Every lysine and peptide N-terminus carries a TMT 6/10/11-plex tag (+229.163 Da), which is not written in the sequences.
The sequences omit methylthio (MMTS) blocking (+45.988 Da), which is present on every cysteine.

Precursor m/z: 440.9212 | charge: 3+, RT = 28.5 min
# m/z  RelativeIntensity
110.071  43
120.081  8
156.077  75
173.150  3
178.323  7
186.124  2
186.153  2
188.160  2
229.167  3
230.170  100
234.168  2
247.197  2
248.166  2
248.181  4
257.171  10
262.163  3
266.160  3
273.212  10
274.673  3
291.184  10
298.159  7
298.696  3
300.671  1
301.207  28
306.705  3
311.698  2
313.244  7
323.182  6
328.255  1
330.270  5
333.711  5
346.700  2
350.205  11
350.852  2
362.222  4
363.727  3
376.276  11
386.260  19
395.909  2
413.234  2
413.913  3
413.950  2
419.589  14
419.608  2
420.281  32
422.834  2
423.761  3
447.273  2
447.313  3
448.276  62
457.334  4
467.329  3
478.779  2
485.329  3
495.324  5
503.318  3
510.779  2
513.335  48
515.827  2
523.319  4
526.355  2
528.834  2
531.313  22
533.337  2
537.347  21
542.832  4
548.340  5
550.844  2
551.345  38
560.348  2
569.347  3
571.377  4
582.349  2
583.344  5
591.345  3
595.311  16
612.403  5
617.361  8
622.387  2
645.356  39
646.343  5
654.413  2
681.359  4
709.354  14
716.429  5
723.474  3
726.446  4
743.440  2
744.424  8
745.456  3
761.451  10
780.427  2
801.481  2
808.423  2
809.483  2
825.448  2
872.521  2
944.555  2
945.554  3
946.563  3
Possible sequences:
1. AFM[Oxidation]NVKH - 99%
Precursor error: -0.6 ppm
Share of listed intensity explained: 65%
Bond coverage: 6 of 6
Order taken from the database: none
Peak identities: immonium H = 110.07, immonium F = 120.08, y1 = 156.08, cleaved tag = 230.17, y2++ = 257.17, a1 = 273.21, b1 = 301.21, y3++ = 306.71, y4++ = 363.73, precursor-CH4SO+++ = 419.59, a2 = 420.28, b2 = 448.28, internal-VK = 457.33, y6-CH4SO++ = 478.78, y2-H2O = 495.32, y6++ = 510.78, y2 = 513.34, b3-CH4SO = 531.31, internal-NVK = 571.38, b6++ = 583.34, b3 = 595.31, y3 = 612.40, b4-CH4SO = 645.36, a4 = 681.36, b4 = 709.35, y4 = 726.45, b5-CH4SO = 744.42, a5 = 780.43, b5 = 808.42, y5-CH4SO = 809.48

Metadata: Sample source (organism): Mus musculus. The sample: strain: C57BL/6J; material: quadriceps muscle; extract: TiO2 phosphopeptide enrichment (acetyl-lysine flow-through); sex: male; mixed groups: young, aged, aged + Corylin, pooled reference. Digested with trypsin. The experiment used Orbitrap Fusion Lumos as its mass spectrometer.